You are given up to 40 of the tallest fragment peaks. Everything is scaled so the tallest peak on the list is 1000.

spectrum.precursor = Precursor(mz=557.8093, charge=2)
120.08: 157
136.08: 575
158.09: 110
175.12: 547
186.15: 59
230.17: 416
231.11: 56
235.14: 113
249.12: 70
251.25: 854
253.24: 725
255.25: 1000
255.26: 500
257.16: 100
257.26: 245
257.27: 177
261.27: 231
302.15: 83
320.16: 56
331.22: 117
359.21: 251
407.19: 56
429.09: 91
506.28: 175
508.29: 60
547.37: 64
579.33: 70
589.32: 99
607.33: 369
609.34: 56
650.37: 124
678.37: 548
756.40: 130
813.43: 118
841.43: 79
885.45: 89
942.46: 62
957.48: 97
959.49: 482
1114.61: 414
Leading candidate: (+229.16)-EFTAYVR
Probability correct: 0.99
Elemental formula: C49[13C]4H80N11[15N]O14 | Precursor mass error: +1.7 ppm | Cleavages seen: 6 of 6 | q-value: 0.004 | Source protein: Heme binding protein 2 (A0A3Q2G4X8) | Protein positions: 125-131 | Protein's organism: Cyprinodon variegatus | Observed mass: 1113.604 Da | Order taken from the database: none
Fragment matches: 175.12 -> y1, 508.29 -> y4, 609.34 -> y5, 756.40 -> y6, 359.21 -> b1, 506.28 -> b2, 607.33 -> b3, 678.37 -> b4, 841.43 -> b5, 158.09 -> y1-17, 257.16 -> y2-17, 589.32 -> b3-18, 331.22 -> a1, 579.33 -> a3, 650.37 -> a4, 813.43 -> a5, 1114.61 -> precursor, 302.15 -> FTA-18 internal, 320.16 -> FTA internal, 120.08 -> immonium F, 136.08 -> immonium Y, 230.17 -> cleaved tag

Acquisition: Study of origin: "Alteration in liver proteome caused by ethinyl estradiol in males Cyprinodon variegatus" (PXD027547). The sample material stems from Cyprinodon variegatus. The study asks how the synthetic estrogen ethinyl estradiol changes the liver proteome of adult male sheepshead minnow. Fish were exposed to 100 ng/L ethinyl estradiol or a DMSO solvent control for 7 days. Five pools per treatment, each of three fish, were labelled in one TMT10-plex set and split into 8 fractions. Conditions of this sample: run type: fraction series; material: liver; sex: male; TMT mix: 5 ethinyl estradiol 100 ng/L pools and 5 solvent control (DMSO) pools; time: 7 days exposure. Digestion: trypsin. Recorded on LTQ Orbitrap Elite.